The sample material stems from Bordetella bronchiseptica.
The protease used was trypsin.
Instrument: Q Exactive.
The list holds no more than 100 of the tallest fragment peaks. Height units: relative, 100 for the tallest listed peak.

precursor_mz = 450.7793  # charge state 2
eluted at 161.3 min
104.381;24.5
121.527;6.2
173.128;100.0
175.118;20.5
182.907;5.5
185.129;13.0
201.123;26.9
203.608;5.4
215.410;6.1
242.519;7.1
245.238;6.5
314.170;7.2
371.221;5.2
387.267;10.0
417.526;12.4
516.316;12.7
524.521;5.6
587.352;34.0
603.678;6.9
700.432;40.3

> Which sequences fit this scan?
SLALEIVR [98%]

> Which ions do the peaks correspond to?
{"y(1)": 175.118, "y(3)": 387.267, "y(4)": 516.316, "y(6)": 700.432, "b(2)": 201.123, "a(2)": 173.128, "LA internal": 185.129, "ALE internal": 314.170}